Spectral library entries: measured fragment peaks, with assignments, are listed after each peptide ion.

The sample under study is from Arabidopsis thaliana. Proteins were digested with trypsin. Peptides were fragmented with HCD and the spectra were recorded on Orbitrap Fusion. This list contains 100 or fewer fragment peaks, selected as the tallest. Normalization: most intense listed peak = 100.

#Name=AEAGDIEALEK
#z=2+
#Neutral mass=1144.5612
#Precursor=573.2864
Peak m/z	Relative intensity (%)	annotation
83.833	1
84.045	6	imm. E-H2O
84.081	3	imm. K-NH3
86.097	12	imm. L/I
97.272	2
101.072	2	int(AG-CO)
102.056	25	imm. E
105.164	4
110.061	3
128.072	3
129.067	4	int(AG)
129.104	5	y1-H2O
130.087	3	y1-NH3
138.056	2
147.115	9	y1
155.084	30
156.067	2
159.077	3
173.094	100	a2
173.131	2
181.631	5
183.078	3	b2-H2O
201.067	4
201.090	98	b2
201.125	3
203.102	2
231.112	9
237.511	2
240.137	3
243.137	4	int(IE)
244.097	9	int(AGD)
245.077	2
258.116	2
258.149	8	y2-H2O
271.108	3
272.128	7	b3
276.160	8	y2
286.144	2	int(GDI)
289.116	2
309.124	2
314.176	6	int(IEA)
315.134	3
327.133	2
329.148	3	b4
329.187	5
342.144	2
355.130	6
357.181	3	int(AGDI)
389.245	11	y3
415.184	2
426.163	2	b5-H2O
429.204	3	int(DIEA)
440.219	3
445.178	2
455.225	1
458.229	2
460.207	3
460.284	18	y4
468.218	2
469.221	4
486.228	7
529.270	2	y10-NH3^2+
539.241	2
540.254	2
543.277	4
554.291	2
557.266	9	b6
565.886	1
571.320	4	y5-H2O
589.331	14	y5
590.333	18
597.263	2
599.317	3
600.310	2
617.342	2
643.360	2
668.293	2	b7-H2O
670.346	3
671.352	5
686.294	2
687.320	2
702.415	11	y6
702.952	2
703.417	20
800.402	3
817.439	5	y7
818.444	12
874.466	14	y8
875.469	45
945.505	19	y9
946.172	2
946.508	90
1057.538	5
$$$$
Estimated confidence: 99%

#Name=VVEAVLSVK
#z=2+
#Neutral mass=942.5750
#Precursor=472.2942
Peak m/z	Relative intensity (%)	annotation
82.170	8
86.096	30	imm. L/I
89.562	8
120.081	32
129.102	23	y1-H2O
171.149	100	a2
181.629	30
199.144	30	b2
244.905	9
282.148	9
300.155	17	int(VEA)
333.214	23	y3
381.945	9
444.259	15
446.294	11	y4
482.258	10
532.274	33
545.364	17	y5
616.406	22	y6
727.440	10	y7-H2O
745.444	69	y7
787.501	9
844.519	17	y8
$$$$
Estimated confidence: 99%

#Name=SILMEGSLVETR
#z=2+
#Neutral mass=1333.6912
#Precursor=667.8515
Peak m/z	Relative intensity (%)	annotation
89.579	2
92.785	2
93.947	2
101.143	3
104.053	3	imm. M
106.709	2
116.093	3
120.081	4
129.102	4
143.118	3
151.959	3
153.506	4
160.811	3
169.133	14
171.572	4
173.128	67	a2
175.119	9	y1
181.620	14
181.639	12
201.123	70	b2
217.137	26	int(LM-CO)
245.132	12	int(LM)
261.090	4	int(ME)
276.167	23	y2
314.207	40	b3
318.113	5	int(MEG)
374.174	7	int(LME)
387.154	8
405.211	13	y3
468.823	4
504.281	11	y4
589.974	5
617.361	5	y5
635.803	10
704.395	15	y6
761.416	97	y7
761.556	7
872.451	12	y8-H2O
890.458	100	y8
1021.501	75	y9
1116.581	6	y10-H2O
1134.582	49	y10
1232.099	6
$$$$
Estimated confidence: 99%